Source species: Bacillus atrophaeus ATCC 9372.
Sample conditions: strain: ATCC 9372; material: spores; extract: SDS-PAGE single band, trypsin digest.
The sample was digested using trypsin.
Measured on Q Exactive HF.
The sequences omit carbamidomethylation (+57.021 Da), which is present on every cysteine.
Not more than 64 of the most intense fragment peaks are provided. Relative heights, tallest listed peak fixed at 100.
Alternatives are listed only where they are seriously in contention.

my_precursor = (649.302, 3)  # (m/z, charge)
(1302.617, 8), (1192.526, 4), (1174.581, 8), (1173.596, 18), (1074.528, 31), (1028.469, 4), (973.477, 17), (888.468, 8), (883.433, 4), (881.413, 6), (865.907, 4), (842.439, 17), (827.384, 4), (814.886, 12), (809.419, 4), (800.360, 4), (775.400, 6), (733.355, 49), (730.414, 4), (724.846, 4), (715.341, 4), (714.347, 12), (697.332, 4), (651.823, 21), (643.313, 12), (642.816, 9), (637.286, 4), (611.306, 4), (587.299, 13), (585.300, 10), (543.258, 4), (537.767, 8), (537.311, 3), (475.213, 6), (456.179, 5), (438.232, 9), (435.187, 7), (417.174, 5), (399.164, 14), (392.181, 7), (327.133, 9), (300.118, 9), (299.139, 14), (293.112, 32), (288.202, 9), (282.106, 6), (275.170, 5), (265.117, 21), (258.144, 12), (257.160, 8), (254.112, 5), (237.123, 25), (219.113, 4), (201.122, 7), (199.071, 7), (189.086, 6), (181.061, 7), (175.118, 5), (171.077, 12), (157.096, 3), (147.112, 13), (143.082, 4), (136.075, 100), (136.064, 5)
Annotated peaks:
ion	m/z
y(1)+	147.112
y(2)+	275.170
y(3)+	438.232
y(4)+	585.300
y(5)+	714.347
y(6)+	842.439
y(7)+	973.477
y(8)+	1074.528
y(8)++	537.767
y(9)+	1173.596
y(9)++	587.299
y(10)++	651.823
y(11)++	733.355
y(12)++	814.886
y(2)-H2O+	257.160
y(2)-NH3+	258.144
y(10)-H2O++	642.816
y(10)-NH3++	643.313
y(11)-NH3++	724.846
b(2)-H2O+	199.071
b(3)-H2O+	300.118
a(2)+	189.086
int(VT)	201.122
int(TY-CO)	237.123
int(TY)	265.117
int(YE)	293.112
int(YY-CO)	299.139
int(YY)	327.133
int(YEV)	392.181
immonium Y	136.075
Suggested sequence: ESTYYEVTMKEFYQK
Confidence: confident, 99%
Theoretical neutral mass: 1944.8815 Da
Matched intensity: 73%
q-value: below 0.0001
Protein: Spore copper-dependent laccase (Outer coat) (BATR1942_00660, A0ABN3Z8T9)
Residues: 24-38
Species: Bacillus atrophaeus